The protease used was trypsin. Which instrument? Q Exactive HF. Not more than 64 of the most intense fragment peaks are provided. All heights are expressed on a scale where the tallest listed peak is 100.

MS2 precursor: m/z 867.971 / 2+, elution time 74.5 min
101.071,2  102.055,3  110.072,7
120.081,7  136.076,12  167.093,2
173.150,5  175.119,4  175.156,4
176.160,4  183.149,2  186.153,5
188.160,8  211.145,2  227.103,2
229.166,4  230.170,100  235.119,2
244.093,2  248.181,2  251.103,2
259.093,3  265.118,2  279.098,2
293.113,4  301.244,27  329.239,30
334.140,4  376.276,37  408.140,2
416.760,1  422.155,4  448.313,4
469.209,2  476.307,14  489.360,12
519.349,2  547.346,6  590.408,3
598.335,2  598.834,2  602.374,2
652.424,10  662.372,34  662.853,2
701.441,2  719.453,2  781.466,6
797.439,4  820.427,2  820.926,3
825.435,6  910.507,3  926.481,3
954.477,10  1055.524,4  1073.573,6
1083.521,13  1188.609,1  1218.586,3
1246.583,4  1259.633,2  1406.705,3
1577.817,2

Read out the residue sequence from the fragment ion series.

The neutral mass is 1733.927 Da for the 2+ precursor at m/z 867.971.

Stepping through the y ions from the C-terminus, beginning from water plus a proton (19.018):
y1 376.276: +357.258 = K(+229.16)
y2 489.360: +113.084 = L/I
y3 652.424: +163.064 = Y
y4 781.466: +129.042 = E
y5 910.507: +129.041 = E
y6 1073.573: +163.066 = Y
y7 1188.609: +115.036 = D
y8 1259.633: +71.024 = A
y9 1406.705: +147.072 = F
From the end of the y ladder to the whole peptide (MH+): 328.23 = V with the terminal +229.16

b ladder, starting at 1.007 for a proton, read from the N-terminus:
b1 329.239: +328.232 = V with the terminal +229.16
b2 476.307: +147.068 = F
b3 547.346: +71.039 = A
b4 662.372: +115.026 = D
b5 825.435: +163.063 = Y
b6 954.477: +129.042 = E
b7 1083.521: +129.044 = E
b8 1246.583: +163.062 = Y
From the end of the b ladder to the whole peptide (MH+, less water): 470.34 = a mass that would fit K(+229.16) + L/I

matched_peptide = [+229.1629]-VFADYEEYIK[+229.1629]; calculated_mass = 1733.928 Da. The masses do not tell L from I, so that choice is not read from the ladders.

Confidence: firm, 99%
Fragment annotation: 376.276 is y1, 489.360 is y2, 652.424 is y3, 781.466 is y4, 910.507 is y5, 1073.573 is y6, 1188.609 is y7, 1259.633 is y8, 1406.705 is y9, 329.239 is b1, 476.307 is b2, 547.346 is b3, 662.372 is b4, 825.435 is b5, 954.477 is b6, 1083.521 is b7, 1246.583 is b8, 301.244 is a1, 448.313 is a2, 519.349 is a3, 797.439 is a5, 926.481 is a6, 1055.524 is a7, 1218.586 is a8, 251.103 is int DY-CO, 259.093 is int EE, 265.118 is int YE-CO, 279.098 is int DY, 293.113 is int YE, 334.140 is int FAD, 408.140 is int DYE, 422.155 is int YEE, 102.055 is imm(E), 120.081 is imm(F), 136.076 is imm(Y), 230.170 is cleaved tag